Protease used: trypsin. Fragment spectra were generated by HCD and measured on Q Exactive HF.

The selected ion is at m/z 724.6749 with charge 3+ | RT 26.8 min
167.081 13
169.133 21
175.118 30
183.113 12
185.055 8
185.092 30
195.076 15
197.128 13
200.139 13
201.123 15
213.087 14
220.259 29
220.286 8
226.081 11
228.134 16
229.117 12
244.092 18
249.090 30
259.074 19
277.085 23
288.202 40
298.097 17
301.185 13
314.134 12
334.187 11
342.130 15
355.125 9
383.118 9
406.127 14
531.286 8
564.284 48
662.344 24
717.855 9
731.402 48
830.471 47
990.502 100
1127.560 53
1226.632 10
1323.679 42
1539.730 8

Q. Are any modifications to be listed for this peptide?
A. Yes. On the peptide: oxidation on M1 and carbamidomethylation on C11.

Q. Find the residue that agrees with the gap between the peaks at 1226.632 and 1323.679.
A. A gap of 97.047 fits proline (P), residue mass 97.053.

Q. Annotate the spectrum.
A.
175.118 y1
288.202 y2
531.286 y4
731.402 y6
830.471 y7
990.502 y8
1127.560 y9
564.284 y9(2+)
1226.632 y10
1323.679 y11
662.344 y11(2+)
277.085 b2
406.127 b3
717.855 y12-H2O(2+)
213.087 b2-CH4SO
259.074 b2-H2O
342.130 b3-CH4SO
249.090 a2
169.133 internal PV-CO
183.113 internal LS-H2O
197.128 internal PV
200.139 internal NL-CO
201.123 internal LS
226.081 internal EN-H2O
228.134 internal NL
244.092 internal EN
298.097 internal HC[+57.0215]
314.134 internal SEP
334.187 internal PVH

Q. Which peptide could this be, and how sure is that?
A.
  M[+15.9949]EENLSEPVHC[+57.0215]VSLNEIR (prob. 99%)